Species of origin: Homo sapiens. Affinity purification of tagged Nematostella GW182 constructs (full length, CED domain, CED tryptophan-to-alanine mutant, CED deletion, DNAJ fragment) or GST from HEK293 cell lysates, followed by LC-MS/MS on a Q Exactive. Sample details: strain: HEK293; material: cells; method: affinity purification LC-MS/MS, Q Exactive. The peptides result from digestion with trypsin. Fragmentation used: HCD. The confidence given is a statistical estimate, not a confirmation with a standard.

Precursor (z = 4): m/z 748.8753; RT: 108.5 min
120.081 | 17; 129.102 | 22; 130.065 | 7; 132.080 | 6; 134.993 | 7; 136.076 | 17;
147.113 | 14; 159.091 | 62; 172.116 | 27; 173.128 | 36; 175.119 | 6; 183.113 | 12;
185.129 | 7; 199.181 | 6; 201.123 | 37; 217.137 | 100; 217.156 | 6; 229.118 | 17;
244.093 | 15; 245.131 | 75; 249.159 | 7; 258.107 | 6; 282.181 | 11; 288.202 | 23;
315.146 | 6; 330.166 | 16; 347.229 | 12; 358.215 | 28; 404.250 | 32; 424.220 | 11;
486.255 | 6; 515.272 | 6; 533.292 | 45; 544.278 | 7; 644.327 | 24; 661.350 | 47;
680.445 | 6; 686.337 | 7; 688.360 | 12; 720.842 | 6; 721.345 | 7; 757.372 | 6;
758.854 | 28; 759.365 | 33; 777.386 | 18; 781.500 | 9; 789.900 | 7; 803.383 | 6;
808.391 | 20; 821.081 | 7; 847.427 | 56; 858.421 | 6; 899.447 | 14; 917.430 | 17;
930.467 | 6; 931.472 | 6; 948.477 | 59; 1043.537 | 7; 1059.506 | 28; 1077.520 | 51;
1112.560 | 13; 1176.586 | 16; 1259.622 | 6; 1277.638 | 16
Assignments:
147.11 y(1) +K
347.23 y(3) +SL
404.25 y(4) +G
533.29 y(5) +E
661.35 y(6) +Q
847.43 y(7) +W
424.22 y(7)++
948.48 y(8) +T
1077.52 y(9) +E
1176.59 y(10) +V
1277.64 y(11) +T
931.47 y(16)++
245.13 b(2) +ML
358.22 b(3) +L
544.28 b(5) +AD
758.85 b(13)++
808.39 b(14)++ +V
129.10 y(1)-H2O
644.33 y(6)-NH3
930.47 y(8)-H2O
1059.51 y(9)-H2O
1259.62 y(11)-H2O
858.42 y(15)-H2O++
899.45 b(16)-H2O++
217.14 a(2)
173.13 int VT-CO
183.11 int VT-H2O
185.13 int LA
201.12 int VT
229.12 int EV
244.09 int DQ
258.11 int QE
315.15 int WQ
330.17 int TVE
486.26 int KEEV
159.09 immonium W
Interpretation: MLLADQGQSWKEEVVTVETWQEGSLK as its M+1 isotope
Assignment confidence: fairly high, 90%
Also possible: none
PTMs: none | Share of listed intensity explained: 75% | Backbone bonds with an ion: 16 of 25 | Protein: Glutathione S-transferase P (GSTP1, P09211) | Position in protein: 20-45 | Taxon: Homo sapiens | Order not shown by the fragments: M1-L2, A4-D5, Q6-W10, K11-E13, S24-L25